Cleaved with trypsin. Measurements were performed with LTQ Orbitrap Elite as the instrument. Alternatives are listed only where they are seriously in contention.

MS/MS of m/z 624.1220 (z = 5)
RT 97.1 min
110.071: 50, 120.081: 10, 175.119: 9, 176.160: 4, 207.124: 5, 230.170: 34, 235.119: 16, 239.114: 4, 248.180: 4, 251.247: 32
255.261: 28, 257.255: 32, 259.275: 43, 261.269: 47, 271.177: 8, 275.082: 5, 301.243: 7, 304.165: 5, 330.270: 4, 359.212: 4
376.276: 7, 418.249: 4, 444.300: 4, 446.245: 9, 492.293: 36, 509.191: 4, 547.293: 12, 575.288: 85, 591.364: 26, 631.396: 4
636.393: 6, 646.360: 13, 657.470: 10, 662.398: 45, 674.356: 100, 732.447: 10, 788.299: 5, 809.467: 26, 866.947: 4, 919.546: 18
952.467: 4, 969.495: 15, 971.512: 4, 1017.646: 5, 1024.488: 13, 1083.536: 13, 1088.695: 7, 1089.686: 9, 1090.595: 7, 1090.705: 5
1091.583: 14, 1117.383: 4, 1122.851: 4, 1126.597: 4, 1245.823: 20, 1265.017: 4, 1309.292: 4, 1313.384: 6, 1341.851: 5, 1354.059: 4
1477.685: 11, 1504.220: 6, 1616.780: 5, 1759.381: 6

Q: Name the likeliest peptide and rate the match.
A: [TMT6plex]-ESEVPHTATTK[TMT6plex]PC[Carbamidomethyl]HNC[Carbamidomethyl]FAVGFIR
How sure: 0.99
Other contenders: none found

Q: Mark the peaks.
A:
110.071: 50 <Imm-H>, 120.081: 10 <Imm-F>, 175.119: 9 <y1>, 176.160: 4 <unassigned>, 207.124: 5 <int. PH-CO>, 230.170: 34 <cleaved tag>, 235.119: 16 <int. PH>, 239.114: 4 <int. HT>, 248.180: 4 <unassigned>, 251.247: 32 <unassigned>
255.261: 28 <unassigned>, 257.255: 32 <unassigned>, 259.275: 43 <unassigned>, 261.269: 47 <unassigned>, 271.177: 8 <y2-NH3>, 275.082: 5 <int. NC[Carbamidomethyl]>, 301.243: 7 <unassigned>, 304.165: 5 <int. VGF>, 330.270: 4 <unassigned>, 359.212: 4 <b1>
376.276: 7 <unassigned>, 418.249: 4 <a2>, 444.300: 4 <unassigned>, 446.245: 9 <b2>, 492.293: 36 <y4>, 509.191: 4 <int. PC[Carbamidomethyl]HN>, 547.293: 12 <a3>, 575.288: 85 <b3>, 591.364: 26 <y5>, 631.396: 4 <int. ATTK[TMT6plex]>
636.393: 6 <unassigned>, 646.360: 13 <a4>, 657.470: 10 <unassigned>, 662.398: 45 <y6>, 674.356: 100 <b4>, 732.447: 10 <unassigned>, 788.299: 5 <unassigned>, 809.467: 26 <y7>, 866.947: 4 <unassigned>, 919.546: 18 <unassigned>
952.467: 4 <y8-NH3>, 969.495: 15 <y8>, 971.512: 4 <unassigned>, 1017.646: 5 <unassigned>, 1024.488: 13 <unassigned>, 1083.536: 13 <y9>, 1088.695: 7 <unassigned>, 1089.686: 9 <unassigned>, 1090.595: 7 <unassigned>, 1090.705: 5 <unassigned>
1091.583: 14 <unassigned>, 1117.383: 4 <unassigned>, 1122.851: 4 <unassigned>, 1126.597: 4 <unassigned>, 1245.823: 20 <unassigned>, 1265.017: 4 <unassigned>, 1309.292: 4 <unassigned>, 1313.384: 6 <unassigned>, 1341.851: 5 <unassigned>, 1354.059: 4 <unassigned>
1477.685: 11 <y12>, 1504.220: 6 <unassigned>, 1616.780: 5 <unassigned>, 1759.381: 6 <unassigned>